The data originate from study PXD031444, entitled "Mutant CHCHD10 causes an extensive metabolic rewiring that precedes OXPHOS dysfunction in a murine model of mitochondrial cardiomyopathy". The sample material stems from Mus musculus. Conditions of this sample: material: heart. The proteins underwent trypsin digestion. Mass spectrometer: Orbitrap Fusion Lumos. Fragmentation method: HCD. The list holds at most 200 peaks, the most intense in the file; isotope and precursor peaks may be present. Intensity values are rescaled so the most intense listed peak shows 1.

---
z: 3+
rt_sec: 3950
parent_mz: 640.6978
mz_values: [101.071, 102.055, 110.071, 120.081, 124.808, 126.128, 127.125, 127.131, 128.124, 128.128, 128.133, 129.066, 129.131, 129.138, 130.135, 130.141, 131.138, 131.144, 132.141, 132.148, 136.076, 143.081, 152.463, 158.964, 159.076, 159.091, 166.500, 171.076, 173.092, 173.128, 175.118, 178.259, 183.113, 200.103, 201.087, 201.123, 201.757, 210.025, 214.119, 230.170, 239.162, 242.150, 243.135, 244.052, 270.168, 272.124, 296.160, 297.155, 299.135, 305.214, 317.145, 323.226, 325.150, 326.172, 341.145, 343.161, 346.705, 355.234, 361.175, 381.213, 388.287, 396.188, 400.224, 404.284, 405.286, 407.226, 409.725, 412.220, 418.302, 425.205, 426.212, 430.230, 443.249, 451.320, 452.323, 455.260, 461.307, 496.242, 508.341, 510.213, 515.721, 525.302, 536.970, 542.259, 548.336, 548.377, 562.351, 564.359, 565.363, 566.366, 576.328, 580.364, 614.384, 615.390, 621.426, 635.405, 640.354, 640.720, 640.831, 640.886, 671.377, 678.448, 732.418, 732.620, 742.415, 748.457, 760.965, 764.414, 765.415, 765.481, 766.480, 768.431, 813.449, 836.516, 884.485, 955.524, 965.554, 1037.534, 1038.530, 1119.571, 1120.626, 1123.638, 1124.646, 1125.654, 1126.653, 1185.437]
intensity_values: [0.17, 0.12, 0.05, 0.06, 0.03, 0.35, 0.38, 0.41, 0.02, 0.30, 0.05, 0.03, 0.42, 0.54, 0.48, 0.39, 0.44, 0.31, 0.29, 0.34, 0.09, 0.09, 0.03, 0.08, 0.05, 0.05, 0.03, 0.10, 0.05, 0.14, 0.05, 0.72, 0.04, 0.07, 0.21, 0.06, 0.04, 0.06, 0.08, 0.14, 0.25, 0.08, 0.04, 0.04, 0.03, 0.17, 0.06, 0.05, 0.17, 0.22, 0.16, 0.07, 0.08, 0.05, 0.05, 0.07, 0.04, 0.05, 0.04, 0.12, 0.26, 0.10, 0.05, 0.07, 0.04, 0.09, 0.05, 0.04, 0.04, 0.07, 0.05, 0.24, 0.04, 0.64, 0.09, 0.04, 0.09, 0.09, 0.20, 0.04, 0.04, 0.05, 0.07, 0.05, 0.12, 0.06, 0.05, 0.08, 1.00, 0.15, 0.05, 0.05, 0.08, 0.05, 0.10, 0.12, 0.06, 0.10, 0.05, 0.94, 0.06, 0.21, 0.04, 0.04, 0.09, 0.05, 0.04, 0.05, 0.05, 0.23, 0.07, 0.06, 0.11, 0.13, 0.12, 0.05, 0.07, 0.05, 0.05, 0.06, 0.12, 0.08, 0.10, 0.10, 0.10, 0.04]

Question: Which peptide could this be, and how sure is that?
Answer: STQLLQAAAAEASLNK[TMTpro]
Chance of being right: 0.99

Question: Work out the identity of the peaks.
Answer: 451.320 is y1 +K[TMTpro]; 565.363 is y2 +N; 678.448 is y3 +L; 765.481 is y4 +S; 836.516 is y5 +A; 965.554 is y6 +E; 317.145 is b3 +STQ; 430.230 is b4 +L; 671.377 is b6 +LQ; 742.415 is b7 +A; 813.449 is b8 +A; 884.485 is b9 +A; 955.524 is b10 +A; 548.336 is y2-17; 748.457 is y4-17; 171.076 is b2-18; 299.135 is b3-18; 412.220 is b4-18; 525.302 is b5-18; 214.119 is AAA internal; 272.124 is AAE internal; 343.161 is AAAE internal; 355.234 is QLL internal; 101.071 is imm. Q; 102.055 is imm. E; 305.214 is tag ion; 126.128 is reporter; 127.125 is reporter; 127.131 is reporter; 128.124 is reporter; 128.128 is reporter; 128.133 is reporter; 129.131 is reporter; 129.138 is reporter; 130.135 is reporter; 130.141 is reporter; 131.138 is reporter; 131.144 is reporter; 132.141 is reporter; 132.148 is reporter; 452.323 is y1 isotope; 566.366 is y2 isotope; 766.480 is y4 isotope

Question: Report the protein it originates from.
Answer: AP2-associated protein kinase 1 (Aak1, Q3UHJ0), residues 650 to 665.

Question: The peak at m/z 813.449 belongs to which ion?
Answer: mz=813.449; ion=b8; description=the first 8 residues (STQLLQAA), charge 1+

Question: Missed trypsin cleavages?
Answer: None.